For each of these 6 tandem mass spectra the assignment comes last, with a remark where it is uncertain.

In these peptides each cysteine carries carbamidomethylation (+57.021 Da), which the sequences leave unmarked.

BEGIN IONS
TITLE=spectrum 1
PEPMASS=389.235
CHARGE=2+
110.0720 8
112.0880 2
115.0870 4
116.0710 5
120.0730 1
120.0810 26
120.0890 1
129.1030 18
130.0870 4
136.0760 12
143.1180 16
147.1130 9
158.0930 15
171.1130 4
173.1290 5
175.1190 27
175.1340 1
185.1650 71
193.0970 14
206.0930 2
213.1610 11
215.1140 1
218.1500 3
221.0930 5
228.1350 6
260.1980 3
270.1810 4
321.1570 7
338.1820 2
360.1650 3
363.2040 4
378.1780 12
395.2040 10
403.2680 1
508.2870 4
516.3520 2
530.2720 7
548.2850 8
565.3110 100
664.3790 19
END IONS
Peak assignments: 175.12 y1; 338.18 y2; 395.20 y3; 508.29 y4; 565.31 y5; 664.38 y6; 213.16 b2; 270.18 b3; 158.09 y1-NH3; 321.16 y2-NH3; 378.18 y3-NH3; 548.29 y5-NH3; 185.17 a2; 143.12 internal GI-CO; 171.11 internal GI; 193.10 internal GY-CO; 221.09 internal GY; 228.14 internal GIG; 112.09 imm. R-NH3; 136.08 imm. Y
Call: LVGIGYR, confident, 99%
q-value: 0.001; Residues whose order the peaks leave open: none

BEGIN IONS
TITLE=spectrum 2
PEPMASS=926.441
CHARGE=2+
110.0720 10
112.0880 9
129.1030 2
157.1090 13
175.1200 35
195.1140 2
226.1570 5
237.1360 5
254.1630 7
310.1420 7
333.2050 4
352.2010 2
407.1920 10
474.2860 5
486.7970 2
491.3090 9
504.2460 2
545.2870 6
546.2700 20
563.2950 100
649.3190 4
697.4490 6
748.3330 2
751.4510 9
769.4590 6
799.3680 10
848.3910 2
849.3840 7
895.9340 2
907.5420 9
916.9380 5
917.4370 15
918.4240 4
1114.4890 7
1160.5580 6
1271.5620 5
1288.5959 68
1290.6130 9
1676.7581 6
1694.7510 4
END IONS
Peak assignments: 175.12 y1; 748.33 y6; 849.38 y7; 1288.60 y11; 799.37 y14^2; 1694.75 y15; 254.16 b2; 563.30 b5; 1160.56 b11; 649.32 b12^2; 1676.76 b15; 157.11 y1-H2O; 1271.56 y11-NH3; 237.14 b2-NH3; 333.21 b3-H2O; 545.29 b5-H2O; 546.27 b5-NH3; 916.94 precursor-H2O^2; 917.44 precursor-NH3^2; 195.11 internal PP; 310.14 internal PPD; 407.19 internal PPPD; 504.25 internal PPPDP; 110.07 imm. H; 112.09 imm. R-NH3
Call: RPPPDPVNETGHYTDR isolated at M+1, confident, 99%
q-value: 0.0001; Residues whose order the peaks leave open: P3-D5, P6-E9, Y13-D15

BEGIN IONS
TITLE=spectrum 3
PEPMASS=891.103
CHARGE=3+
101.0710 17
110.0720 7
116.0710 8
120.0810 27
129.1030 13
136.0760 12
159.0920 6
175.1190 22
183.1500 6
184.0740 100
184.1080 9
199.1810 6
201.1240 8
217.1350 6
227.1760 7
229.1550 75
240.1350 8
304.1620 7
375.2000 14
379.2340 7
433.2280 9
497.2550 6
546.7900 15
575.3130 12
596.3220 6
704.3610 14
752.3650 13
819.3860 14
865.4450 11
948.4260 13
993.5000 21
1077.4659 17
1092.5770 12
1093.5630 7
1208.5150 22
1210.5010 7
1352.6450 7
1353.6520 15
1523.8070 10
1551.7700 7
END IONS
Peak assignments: 175.12 y1; 304.16 y2; 375.20 y3; 575.31 y5; 704.36 y6; 819.39 y7; 948.43 y8; 1077.47 y9; 1208.52 y10; 752.37 b8; 865.45 b9; 993.50 b10; 1092.58 b11; 184.11 a2; 379.23 internal PPAL; 101.07 imm. Q
Call: NPPALSDGLQVVASLMEEDESLAER isolated at M+1, confident, 99%
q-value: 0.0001; Residues whose order the peaks leave open: N1-G8, V12-L15, S21-L22

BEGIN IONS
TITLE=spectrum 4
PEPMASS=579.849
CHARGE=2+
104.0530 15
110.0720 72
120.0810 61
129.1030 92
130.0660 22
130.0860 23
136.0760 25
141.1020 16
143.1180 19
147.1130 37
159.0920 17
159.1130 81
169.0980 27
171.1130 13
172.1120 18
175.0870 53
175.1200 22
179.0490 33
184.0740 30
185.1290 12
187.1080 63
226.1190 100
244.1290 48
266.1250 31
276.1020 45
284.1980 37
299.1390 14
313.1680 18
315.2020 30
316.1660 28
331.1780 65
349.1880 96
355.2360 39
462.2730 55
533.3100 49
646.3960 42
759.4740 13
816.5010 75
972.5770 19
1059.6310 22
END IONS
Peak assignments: 147.11 y1; 349.19 y2; 462.27 y3; 533.31 y4; 646.40 y5; 759.47 y6; 816.50 y7; 1059.63 y10; 187.11 b2; 244.13 b3; 129.10 y1-H2O; 130.09 y1-NH3; 331.18 y2-H2O; 169.10 b2-H2O; 226.12 b3-H2O; 159.11 a2; 143.12 internal GL-CO; 171.11 internal GL; 185.13 internal LA; 284.20 internal GLL; 316.17 internal LW(ox); 355.24 internal GLLA; 159.09 imm. W
Call: VSGVGLLALW(ox)K, probable, 90%
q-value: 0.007; Residues whose order the peaks leave open: none

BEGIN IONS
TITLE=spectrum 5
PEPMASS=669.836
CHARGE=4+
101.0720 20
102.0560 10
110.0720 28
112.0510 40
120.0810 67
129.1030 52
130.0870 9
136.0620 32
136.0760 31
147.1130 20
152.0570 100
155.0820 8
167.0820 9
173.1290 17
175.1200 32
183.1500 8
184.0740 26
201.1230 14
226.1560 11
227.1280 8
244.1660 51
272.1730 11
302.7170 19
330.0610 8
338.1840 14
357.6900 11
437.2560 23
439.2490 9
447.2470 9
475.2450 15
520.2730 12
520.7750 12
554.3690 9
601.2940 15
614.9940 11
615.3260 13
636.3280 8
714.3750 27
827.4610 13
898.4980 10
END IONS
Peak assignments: 147.11 y1; 244.17 y2; 601.29 y5; 898.50 y8; 201.12 b2; 338.18 b3; 475.25 b4; 714.38 b7; 357.69 b7^2; 827.46 b8; 129.10 y1-H2O; 130.09 y1-NH3; 226.16 y2-H2O; 520.27 b10-H2O^2; 173.13 a2; 447.25 a4; 101.07 imm. Q; 102.06 imm. E; 110.07 imm. H; 520.78 b10-H2O^2 isotope
Call: SLHHPAAIETVTS(ph)PGAQALINQDPK isolated at M+1, possible, 40%; or SLHHPAAIET(ph)VTSPGAQALINQDPK isolated at M+1, unlikely, 35%; or SLHHPAAIETVT(ph)SPGAQALINQDPK isolated at M+1, unlikely, 10%

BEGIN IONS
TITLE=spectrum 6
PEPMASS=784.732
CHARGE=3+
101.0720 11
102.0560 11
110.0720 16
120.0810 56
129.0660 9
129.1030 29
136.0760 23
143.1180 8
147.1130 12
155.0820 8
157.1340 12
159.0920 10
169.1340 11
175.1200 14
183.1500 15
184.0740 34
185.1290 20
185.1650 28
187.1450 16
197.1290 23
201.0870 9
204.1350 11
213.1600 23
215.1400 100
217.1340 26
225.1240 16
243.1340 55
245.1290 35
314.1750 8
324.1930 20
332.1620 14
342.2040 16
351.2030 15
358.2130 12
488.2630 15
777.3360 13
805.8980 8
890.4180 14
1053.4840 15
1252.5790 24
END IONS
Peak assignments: 147.11 y1; 204.14 y2; 351.20 y3; 488.26 y4; 777.34 y6; 890.42 y7; 1053.48 y8; 1252.58 y10; 243.13 b2; 342.20 b3; 129.10 y1-H2O; 225.12 b2-H2O; 324.19 b3-H2O; 102.06 a1; 215.14 a2; 157.13 internal LA-CO; 185.13 internal LA; 185.17 internal IV-CO; 201.09 internal AE; 213.16 internal IV; 217.13 internal PF-CO; 245.13 internal PF; 332.16 internal SPF; 358.21 internal PFI; 101.07 imm. Q; 110.07 imm. H; 120.08 imm. F; 136.08 imm. Y
Call: EIVLAESPFIAQYLCEHFGK isolated at M+1, confident, 99%
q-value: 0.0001; Residues whose order the peaks leave open: E1-I2, L4-I10, A11-Q12, C15-E16

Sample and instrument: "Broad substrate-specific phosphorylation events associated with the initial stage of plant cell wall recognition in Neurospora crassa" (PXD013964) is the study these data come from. The specimen is from Neurospora crassa. Digestion enzyme: trypsin. Run on Q Exactive.